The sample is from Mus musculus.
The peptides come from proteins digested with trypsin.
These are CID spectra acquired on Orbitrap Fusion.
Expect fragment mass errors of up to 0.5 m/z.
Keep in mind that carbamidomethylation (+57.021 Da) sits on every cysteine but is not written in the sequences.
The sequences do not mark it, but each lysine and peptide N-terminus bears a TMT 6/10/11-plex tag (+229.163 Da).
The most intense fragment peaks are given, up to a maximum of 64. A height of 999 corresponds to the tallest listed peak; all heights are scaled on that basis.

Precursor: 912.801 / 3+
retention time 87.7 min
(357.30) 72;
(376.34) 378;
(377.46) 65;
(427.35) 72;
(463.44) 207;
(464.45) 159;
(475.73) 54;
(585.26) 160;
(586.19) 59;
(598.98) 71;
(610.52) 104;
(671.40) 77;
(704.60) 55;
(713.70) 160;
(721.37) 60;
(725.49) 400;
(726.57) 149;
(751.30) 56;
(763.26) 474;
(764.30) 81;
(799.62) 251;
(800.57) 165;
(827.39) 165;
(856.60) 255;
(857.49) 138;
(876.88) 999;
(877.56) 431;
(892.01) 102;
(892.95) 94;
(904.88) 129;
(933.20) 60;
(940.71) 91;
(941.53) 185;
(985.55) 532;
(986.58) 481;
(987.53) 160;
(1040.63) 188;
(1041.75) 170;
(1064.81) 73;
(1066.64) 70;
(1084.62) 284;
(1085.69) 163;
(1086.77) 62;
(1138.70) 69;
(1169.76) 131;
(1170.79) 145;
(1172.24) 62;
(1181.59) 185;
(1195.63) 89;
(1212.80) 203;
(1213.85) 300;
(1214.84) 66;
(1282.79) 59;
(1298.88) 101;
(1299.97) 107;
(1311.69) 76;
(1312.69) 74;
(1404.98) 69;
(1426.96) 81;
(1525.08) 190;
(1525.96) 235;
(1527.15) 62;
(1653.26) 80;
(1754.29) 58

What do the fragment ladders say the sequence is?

The precursor m/z of 912.801 at charge 3+ translates to a neutral mass of 2735.381 Da.

y ions read from the C-terminal end; the starting point is water plus a proton (19.018):
y1 376.34: +357.32 = K(+229.16)
y2 463.44: +87.10 = S
y3 610.52: +147.08 = tentatively F, or M(+15.99)
y4 725.49: +114.97 = D
y5 856.60: +131.11 = M
y6 985.55: +128.95 = E
y7 1084.62: +99.07 = V
y8 1212.80: +128.18 = Q
y9 1311.69: +98.89 = V
Intact peptide (MH+) less the final y ion: 1424.70 = residues left unassigned

b ions: N-terminus first, starting mass one proton (1.007):
b? 671.40: +670.39 = residues left unassigned
b? 799.62: +128.22 = Q
b? 1040.63: +241.01 = tentatively L/I + Q, order unknown
b? 1169.76: +129.13 = E
b? 1525.08: +355.32 = residues left unassigned

Across the two ladders, b 1169.76 to the complement of y 1311.69: 255.95 = tentatively Q + Q

So far the sequence reads [670.39]Q[241.01]E[255.95]VQVEMD[147.08]SK, with masses in place of the unread parts.

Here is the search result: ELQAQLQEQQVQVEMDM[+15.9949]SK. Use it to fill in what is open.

The gap of 670.39 is [+229.1629]-ELQA, calculated 670.385.
The gap of 241.01 is LQ, calculated 241.143.
The gap of 255.95 is QQ, calculated 256.117.
The gap of 147.08 is M[+15.9949], calculated 147.035.
Calculated mass 2735.388 Da; observed 2735.381 Da.

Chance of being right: 98%
What each peak is: 376.34 -> y1, 377.46 -> y1 M+1, 463.44 -> y2, 610.52 -> y3, 671.40 -> b4, 704.60 -> b10-H2O^2, 713.70 -> b10^2, 725.49 -> y4, 726.57 -> y4 M+1, 763.26 -> b11^2, 799.62 -> b5, 800.57 -> b5 M+1, 827.39 -> b12^2, 856.60 -> y5, 857.49 -> y5 M+1, 876.88 -> b13^2, 985.55 -> y6, 1040.63 -> b7, 1066.64 -> y7-H2O, 1084.62 -> y7, 1085.69 -> y7 M+1, 1169.76 -> b8, 1172.24 -> b18-H2O^2, 1195.63 -> y8-NH3, 1212.80 -> y8, 1311.69 -> y9, 1312.69 -> y9 M+1, 1525.08 -> b11